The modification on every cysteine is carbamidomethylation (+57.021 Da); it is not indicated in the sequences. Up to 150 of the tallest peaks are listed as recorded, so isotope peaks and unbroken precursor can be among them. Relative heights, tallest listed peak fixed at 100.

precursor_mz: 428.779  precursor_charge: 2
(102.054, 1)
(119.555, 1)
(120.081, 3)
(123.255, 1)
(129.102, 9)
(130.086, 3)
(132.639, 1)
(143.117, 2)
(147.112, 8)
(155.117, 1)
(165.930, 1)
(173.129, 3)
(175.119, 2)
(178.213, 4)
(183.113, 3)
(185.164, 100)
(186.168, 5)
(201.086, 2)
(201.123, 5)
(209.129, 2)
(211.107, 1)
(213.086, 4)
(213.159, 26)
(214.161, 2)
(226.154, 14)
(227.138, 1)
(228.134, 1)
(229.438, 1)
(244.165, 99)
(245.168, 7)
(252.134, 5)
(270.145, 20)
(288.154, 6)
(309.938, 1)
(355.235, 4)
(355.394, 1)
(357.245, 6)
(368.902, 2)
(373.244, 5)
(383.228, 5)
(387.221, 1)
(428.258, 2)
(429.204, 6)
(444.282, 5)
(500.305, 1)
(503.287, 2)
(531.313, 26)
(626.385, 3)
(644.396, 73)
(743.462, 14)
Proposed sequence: LVLSSLPK
ID confidence: 0.99
Could also be: none in contention
Mods: none
Theoretical neutral mass: 855.5430 Da
Share of listed intensity explained: 88%
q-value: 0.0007
Measured neutral mass: 855.543 Da
Residues the ladder does not order: none
Fragment ions: y1-H2O at 129.102, y1-NH3 at 130.086, y1 at 147.112, int LS-CO at 173.129, int LS-H2O at 183.113, a2 at 185.164, a2 isotope at 186.168, int LS at 201.123, b2 at 213.159, b2 isotope at 214.161, y2-H2O at 226.154, y2-NH3 at 227.138, y2 at 244.165, y2 isotope at 245.168, int LSS-H2O at 270.145, int LSS at 288.154, y3 at 357.245, int VLSS at 387.221, y4 at 444.282, b5 at 500.305, y5 at 531.313, y6-H2O at 626.385, y6 at 644.396, y7 at 743.462

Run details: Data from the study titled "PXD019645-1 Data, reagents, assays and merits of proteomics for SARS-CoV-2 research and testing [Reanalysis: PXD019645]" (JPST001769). Digestion protease: trypsin. Instrument used: Orbitrap Fusion Lumos.